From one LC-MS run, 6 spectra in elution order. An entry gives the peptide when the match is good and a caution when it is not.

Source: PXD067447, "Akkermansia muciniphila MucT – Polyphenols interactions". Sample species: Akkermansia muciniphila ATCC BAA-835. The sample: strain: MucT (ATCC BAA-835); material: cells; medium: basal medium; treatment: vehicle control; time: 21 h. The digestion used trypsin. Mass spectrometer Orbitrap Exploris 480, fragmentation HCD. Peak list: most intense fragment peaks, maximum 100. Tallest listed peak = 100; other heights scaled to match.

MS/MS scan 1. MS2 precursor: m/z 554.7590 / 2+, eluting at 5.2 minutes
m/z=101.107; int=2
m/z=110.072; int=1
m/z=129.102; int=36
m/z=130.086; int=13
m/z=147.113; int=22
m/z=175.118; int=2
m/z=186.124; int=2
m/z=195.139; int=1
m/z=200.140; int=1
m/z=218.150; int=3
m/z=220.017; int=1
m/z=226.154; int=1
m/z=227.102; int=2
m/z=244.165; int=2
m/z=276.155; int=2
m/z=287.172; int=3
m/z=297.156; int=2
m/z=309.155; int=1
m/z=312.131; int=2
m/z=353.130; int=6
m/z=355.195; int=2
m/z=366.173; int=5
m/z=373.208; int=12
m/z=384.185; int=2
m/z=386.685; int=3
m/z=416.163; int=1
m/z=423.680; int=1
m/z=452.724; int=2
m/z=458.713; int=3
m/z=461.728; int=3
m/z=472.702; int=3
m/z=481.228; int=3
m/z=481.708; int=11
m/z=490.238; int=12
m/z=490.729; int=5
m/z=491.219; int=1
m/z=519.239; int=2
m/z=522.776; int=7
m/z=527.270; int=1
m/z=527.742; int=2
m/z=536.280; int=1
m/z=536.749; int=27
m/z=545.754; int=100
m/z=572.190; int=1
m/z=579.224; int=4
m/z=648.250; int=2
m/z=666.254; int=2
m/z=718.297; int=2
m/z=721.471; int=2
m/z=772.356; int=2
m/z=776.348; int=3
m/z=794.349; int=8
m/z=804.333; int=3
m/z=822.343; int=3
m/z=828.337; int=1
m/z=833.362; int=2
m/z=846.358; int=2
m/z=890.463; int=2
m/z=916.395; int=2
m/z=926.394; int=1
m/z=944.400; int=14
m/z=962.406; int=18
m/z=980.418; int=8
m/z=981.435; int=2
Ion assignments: no ion series assigned
Candidate: unknown

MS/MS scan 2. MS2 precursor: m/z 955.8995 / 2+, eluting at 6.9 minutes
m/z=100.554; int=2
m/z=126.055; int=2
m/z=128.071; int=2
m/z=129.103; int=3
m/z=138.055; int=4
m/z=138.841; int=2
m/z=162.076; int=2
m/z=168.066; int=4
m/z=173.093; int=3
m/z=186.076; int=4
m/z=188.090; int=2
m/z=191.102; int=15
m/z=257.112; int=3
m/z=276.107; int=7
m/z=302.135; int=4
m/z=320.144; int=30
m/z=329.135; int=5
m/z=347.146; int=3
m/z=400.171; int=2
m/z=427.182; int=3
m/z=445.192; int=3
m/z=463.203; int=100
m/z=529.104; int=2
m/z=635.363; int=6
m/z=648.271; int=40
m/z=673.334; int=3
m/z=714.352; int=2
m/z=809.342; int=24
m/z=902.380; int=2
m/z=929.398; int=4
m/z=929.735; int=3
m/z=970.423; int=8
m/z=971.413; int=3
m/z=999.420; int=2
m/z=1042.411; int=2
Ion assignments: no ion series assigned
Candidate: unknown

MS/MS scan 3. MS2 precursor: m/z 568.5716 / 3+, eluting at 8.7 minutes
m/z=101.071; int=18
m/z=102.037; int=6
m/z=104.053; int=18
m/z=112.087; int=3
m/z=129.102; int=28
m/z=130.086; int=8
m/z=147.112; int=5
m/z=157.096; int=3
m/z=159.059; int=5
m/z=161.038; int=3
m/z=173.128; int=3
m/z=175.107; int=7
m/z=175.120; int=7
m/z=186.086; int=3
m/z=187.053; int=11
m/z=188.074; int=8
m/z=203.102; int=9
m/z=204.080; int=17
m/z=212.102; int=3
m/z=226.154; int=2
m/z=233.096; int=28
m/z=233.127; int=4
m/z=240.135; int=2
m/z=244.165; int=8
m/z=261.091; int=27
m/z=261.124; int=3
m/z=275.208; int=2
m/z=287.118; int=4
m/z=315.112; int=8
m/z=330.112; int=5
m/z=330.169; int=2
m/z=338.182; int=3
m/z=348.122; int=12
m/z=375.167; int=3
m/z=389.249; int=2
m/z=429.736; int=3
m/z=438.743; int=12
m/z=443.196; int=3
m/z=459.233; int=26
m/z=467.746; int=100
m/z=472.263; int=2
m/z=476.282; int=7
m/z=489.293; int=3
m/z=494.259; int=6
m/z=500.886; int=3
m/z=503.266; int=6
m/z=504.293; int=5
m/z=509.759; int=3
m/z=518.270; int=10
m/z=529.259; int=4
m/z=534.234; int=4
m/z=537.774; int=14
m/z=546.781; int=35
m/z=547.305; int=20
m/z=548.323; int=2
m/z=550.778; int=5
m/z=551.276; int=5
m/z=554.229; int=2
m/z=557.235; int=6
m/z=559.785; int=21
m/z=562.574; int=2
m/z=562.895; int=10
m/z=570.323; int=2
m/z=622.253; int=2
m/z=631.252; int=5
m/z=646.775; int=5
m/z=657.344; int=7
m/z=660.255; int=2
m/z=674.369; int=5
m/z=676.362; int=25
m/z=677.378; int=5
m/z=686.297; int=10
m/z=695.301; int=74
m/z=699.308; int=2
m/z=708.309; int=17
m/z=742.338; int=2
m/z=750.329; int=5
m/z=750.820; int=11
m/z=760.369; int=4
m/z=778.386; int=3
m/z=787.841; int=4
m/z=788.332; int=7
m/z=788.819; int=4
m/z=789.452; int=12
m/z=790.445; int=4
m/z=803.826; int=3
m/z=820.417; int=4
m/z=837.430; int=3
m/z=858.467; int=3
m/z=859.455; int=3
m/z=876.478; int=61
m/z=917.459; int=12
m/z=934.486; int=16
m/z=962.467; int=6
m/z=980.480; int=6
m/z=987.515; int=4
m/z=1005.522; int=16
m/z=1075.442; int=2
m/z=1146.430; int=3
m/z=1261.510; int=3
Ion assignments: no ion series assigned
Candidate: unknown
Seems to contain ions of: MESLEASNKK, 2+, precursor 568.78. Ions: 147.112 [y1]; 261.091 [b2]; 275.208 [y2]; 348.122 [b3]; 389.249 [y3]; 476.282 [y4]; 676.362 [y6]; 789.452 [y7]; 876.478 [y8]; 1005.522 [y9]

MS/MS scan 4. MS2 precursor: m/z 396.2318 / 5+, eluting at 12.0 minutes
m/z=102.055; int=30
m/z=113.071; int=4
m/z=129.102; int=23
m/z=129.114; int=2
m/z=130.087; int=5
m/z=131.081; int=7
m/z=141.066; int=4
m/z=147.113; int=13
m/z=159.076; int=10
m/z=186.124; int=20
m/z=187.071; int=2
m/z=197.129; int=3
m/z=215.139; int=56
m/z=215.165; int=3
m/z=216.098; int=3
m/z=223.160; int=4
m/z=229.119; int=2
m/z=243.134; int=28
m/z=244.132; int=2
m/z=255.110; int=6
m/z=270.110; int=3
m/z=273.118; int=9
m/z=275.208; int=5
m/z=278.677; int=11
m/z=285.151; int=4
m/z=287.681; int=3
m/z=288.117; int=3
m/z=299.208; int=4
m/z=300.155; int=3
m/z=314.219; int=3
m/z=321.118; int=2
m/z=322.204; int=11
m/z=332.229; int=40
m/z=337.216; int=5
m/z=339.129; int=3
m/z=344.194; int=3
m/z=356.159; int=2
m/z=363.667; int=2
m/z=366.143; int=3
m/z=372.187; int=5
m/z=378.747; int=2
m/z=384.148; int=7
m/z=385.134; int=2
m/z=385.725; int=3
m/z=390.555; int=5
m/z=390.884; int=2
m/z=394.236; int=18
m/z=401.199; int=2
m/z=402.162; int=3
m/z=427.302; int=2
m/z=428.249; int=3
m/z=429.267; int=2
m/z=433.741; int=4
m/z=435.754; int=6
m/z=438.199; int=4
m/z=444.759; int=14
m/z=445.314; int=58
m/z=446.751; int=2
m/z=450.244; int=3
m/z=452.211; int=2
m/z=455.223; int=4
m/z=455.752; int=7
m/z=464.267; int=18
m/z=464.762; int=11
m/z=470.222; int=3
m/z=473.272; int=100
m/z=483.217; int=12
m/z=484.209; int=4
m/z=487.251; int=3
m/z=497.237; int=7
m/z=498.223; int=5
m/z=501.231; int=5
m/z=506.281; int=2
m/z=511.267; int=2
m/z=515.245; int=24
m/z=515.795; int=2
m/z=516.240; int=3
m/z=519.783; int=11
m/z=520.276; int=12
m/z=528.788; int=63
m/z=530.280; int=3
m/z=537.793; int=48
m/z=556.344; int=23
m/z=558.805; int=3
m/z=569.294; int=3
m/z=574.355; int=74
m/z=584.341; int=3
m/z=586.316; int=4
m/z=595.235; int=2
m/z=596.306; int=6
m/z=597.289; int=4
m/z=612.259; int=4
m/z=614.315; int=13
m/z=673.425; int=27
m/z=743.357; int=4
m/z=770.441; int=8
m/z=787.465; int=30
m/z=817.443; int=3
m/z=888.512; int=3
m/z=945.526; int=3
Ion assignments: no ion series assigned
Candidate: unassigned

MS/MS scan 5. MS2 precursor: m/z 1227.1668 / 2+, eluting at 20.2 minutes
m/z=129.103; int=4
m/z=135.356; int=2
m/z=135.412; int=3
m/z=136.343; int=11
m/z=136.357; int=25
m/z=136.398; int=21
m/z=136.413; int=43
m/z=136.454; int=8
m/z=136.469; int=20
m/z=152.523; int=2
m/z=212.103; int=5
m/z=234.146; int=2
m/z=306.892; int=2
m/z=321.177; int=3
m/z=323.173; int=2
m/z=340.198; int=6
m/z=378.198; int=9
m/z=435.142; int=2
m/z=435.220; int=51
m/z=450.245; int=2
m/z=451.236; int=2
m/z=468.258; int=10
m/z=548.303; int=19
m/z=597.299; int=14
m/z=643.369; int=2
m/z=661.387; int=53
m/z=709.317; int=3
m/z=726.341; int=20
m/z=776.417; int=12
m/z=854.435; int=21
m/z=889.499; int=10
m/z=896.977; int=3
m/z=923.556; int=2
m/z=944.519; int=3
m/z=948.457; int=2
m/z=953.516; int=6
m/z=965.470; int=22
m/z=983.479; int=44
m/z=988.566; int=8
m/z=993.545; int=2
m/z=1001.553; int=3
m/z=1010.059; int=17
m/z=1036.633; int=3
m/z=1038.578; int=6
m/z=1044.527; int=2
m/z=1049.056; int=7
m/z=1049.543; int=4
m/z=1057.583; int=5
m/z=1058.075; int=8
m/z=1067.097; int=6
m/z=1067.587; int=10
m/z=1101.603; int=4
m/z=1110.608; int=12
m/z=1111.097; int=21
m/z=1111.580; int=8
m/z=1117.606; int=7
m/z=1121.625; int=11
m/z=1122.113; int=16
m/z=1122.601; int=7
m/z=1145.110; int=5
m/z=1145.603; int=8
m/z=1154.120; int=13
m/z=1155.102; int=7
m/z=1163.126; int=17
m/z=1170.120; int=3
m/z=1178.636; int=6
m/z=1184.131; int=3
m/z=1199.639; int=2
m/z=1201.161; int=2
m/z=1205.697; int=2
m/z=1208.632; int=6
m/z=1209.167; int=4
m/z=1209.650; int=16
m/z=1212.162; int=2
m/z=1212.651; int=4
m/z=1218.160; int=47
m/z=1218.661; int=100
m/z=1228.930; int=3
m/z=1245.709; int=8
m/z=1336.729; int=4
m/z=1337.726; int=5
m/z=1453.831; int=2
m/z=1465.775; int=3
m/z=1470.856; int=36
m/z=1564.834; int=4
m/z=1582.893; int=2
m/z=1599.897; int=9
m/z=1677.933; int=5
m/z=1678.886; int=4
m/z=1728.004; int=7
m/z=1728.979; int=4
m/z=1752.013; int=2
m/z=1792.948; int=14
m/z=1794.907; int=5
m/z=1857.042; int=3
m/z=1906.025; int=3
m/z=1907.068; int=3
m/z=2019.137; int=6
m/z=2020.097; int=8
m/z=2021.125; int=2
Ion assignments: no ion series assigned
Candidate: unknown

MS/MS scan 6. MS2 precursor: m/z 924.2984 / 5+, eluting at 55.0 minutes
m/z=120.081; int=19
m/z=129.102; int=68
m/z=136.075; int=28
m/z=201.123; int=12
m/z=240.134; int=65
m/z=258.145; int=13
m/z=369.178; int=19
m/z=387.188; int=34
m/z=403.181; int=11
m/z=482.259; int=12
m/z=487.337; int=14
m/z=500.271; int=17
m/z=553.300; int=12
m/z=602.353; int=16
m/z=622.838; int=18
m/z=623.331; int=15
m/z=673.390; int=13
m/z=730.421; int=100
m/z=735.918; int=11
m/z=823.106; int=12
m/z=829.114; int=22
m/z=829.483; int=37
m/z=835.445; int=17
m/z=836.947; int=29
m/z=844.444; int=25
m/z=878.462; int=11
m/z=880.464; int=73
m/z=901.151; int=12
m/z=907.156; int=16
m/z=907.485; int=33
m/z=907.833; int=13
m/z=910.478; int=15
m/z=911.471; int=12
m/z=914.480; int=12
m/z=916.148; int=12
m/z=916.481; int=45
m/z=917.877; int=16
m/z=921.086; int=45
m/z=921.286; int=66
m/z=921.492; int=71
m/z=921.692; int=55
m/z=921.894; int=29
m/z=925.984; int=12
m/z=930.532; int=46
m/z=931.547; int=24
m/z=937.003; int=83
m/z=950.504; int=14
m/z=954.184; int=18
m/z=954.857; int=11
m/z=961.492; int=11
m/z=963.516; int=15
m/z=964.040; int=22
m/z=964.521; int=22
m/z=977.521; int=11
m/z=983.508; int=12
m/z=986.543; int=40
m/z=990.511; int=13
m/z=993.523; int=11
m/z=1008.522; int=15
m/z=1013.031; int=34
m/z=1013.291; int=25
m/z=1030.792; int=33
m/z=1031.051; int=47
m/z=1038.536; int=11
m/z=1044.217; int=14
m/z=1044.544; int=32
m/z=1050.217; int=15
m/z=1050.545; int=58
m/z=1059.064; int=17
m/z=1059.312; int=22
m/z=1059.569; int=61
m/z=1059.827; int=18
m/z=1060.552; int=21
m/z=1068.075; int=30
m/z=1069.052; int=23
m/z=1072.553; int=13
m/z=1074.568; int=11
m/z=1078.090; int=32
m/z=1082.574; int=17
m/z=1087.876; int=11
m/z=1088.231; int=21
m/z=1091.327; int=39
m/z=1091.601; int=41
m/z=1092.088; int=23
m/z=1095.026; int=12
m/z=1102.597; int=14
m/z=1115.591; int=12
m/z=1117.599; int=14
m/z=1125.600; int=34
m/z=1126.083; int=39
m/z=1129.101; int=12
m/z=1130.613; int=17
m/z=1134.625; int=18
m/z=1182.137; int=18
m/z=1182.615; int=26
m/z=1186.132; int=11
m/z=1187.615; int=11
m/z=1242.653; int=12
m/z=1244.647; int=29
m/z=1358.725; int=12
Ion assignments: no ion series assigned
Candidate: unassigned